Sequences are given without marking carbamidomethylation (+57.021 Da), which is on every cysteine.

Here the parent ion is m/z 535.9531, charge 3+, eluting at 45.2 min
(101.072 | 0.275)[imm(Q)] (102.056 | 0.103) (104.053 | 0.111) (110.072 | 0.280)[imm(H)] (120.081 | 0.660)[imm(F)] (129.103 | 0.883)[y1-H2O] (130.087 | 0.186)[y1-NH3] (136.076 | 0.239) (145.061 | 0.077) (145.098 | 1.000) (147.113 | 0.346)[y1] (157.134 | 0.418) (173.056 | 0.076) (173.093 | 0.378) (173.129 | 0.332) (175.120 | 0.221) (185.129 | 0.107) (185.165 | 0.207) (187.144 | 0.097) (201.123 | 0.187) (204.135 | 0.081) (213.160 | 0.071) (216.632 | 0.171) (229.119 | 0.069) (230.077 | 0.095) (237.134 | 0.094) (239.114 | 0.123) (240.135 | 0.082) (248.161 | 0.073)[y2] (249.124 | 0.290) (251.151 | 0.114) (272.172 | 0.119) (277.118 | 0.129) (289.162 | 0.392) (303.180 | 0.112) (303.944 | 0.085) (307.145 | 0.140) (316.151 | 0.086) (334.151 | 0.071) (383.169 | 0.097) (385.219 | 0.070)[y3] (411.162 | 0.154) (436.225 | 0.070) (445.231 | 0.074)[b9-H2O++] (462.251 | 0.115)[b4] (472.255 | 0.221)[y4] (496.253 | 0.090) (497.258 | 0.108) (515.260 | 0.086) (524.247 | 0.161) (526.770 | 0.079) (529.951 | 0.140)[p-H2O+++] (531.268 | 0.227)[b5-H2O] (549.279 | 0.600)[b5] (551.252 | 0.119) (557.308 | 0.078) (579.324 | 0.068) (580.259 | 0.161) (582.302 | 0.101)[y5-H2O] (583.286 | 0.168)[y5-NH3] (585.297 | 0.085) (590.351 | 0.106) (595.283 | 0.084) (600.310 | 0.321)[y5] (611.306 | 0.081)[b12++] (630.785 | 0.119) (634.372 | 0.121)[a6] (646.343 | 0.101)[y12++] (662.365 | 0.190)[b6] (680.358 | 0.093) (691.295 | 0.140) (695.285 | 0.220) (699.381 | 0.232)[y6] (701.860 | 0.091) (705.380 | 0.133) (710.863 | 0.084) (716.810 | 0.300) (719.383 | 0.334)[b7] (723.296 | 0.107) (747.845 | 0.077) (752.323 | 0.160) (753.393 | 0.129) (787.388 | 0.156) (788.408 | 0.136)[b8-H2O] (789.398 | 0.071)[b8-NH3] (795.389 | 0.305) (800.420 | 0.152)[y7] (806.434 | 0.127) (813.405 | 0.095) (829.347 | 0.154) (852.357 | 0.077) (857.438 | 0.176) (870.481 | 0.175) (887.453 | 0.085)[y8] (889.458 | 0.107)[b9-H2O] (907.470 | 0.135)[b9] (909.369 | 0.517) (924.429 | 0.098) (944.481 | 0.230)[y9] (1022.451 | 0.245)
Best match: RTGFSLGSTVQSHTK
Estimated probability: 0.99
Lower-ranked matches: none close
Chemical formula: C68H112N22O23
Matched intensity: 37%
Backbone bonds with an ion: 12 of 14
Residues the ladder does not order: R1-G3

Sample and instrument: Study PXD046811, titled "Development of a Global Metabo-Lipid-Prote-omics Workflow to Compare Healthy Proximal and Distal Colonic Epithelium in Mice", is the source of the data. This one is from Mus musculus. The sample: genotype: wild type; health: healthy. Digestion enzyme: trypsin. Acquisition details: instrument Q Exactive HF-X, fragmentation HCD.